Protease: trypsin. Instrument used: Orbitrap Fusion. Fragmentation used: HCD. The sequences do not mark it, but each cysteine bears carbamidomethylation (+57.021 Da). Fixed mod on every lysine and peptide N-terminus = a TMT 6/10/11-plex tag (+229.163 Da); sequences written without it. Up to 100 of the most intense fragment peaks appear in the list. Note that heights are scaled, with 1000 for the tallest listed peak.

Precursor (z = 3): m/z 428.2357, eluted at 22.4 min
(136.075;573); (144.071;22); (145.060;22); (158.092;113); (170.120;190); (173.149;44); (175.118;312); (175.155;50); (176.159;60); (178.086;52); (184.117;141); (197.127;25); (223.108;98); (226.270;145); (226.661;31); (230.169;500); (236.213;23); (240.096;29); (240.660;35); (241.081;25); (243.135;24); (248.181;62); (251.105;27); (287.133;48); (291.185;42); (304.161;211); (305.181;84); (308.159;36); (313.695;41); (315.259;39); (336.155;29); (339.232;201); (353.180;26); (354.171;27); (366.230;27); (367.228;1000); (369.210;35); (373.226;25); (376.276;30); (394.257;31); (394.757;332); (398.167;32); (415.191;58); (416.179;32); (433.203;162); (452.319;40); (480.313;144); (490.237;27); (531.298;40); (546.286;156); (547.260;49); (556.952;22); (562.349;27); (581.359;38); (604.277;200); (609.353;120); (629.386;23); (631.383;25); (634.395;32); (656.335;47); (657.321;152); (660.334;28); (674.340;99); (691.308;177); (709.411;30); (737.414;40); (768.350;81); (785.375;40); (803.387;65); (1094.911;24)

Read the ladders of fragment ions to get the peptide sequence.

Taking the precursor at m/z 428.2357 with its charge of 3+, we get a neutral mass of 1281.685 Da.

y series (read from the C-terminus; start 19.018, water plus a proton):
y1 175.118: +156.100 = R
y2 304.161: +129.043 = E
y3 433.203: +129.042 = E
y4 546.286: +113.083 = L/I
y5 674.340: +128.054 = Q
y6 803.387: +129.047 = E
Last y ion to whole peptide (MH+): 479.31 = possibly H + L/I, after taking off the terminal +229.16 (order not shown)

In the b series, reading runs from the N-terminus and begins at a proton (1.007):
b1 367.228: +366.221 = H with the terminal +229.16
b2 480.313: +113.085 = L/I
b3 609.353: +129.040 = E
b4 737.414: +128.061 = Q

matched_peptide = HIEQLEER; calculated_mass = 1281.688 Da. Note that the steps do not separate L from I.

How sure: high
Fragment annotation: 144.071 is y2-NH3(2+); 158.092 is y1-NH3; 175.118 is y1; 184.117 is b1(2+); 230.169 is tag ion; 240.660 is b2(2+); 243.135 is int. IE; 287.133 is y2-NH3; 304.161 is y2; 305.181 is b3(2+); 339.232 is a1; 367.228 is b1; 369.210 is b4(2+); 415.191 is y3-H2O; 416.179 is y3-NH3; 433.203 is y3; 452.319 is a2; 480.313 is b2; 546.286 is y4; 581.359 is a3; 609.353 is b3; 656.335 is y5-H2O; 657.321 is y5-NH3; 674.340 is y5; 737.414 is b4; 785.375 is y6-H2O; 803.387 is y6